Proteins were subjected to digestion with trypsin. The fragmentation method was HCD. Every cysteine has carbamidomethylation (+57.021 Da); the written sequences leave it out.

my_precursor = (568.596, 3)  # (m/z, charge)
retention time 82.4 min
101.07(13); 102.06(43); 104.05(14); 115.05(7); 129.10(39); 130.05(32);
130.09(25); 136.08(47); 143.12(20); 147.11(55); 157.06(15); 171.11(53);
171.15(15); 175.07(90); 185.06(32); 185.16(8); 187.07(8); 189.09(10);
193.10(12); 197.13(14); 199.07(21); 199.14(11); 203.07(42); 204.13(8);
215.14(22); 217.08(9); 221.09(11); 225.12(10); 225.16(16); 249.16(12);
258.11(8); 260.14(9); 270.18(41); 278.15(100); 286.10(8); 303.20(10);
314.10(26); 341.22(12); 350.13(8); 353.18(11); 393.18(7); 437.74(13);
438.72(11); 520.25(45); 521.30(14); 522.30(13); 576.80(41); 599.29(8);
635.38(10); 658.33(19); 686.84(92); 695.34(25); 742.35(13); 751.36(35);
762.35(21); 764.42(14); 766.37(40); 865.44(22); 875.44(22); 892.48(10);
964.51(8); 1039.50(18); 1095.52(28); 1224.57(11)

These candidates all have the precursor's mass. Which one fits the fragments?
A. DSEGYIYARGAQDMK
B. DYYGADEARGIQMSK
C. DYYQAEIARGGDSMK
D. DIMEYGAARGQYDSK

The peptide is DSEGYIYARGAQDMK (A).

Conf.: 0.99
Assigned peaks:
m/z 101.07: imm Q
m/z 102.06: imm E
m/z 104.05: imm M
m/z 129.10: y1-H2O
m/z 130.09: y1-NH3
m/z 136.08: imm Y
m/z 147.11: y1
m/z 175.07: a2
m/z 185.06: b2-H2O
m/z 187.07: internal EG
m/z 189.09: internal SE-CO
m/z 193.10: internal GY-CO
m/z 199.07: internal SE-H2O
m/z 203.07: b2
m/z 217.08: internal SE
m/z 221.09: internal GY
m/z 260.14: y2-H2O
m/z 278.15: y2
m/z 314.10: b3-H2O
m/z 350.13: internal EGY
m/z 393.18: y3
m/z 438.72: y8^2
m/z 520.25: y9^2
m/z 576.80: y10^2
m/z 658.33: y11^2
m/z 686.84: y12^2
m/z 742.35: y13-H2O^2
m/z 751.36: y13^2
m/z 1039.50: y9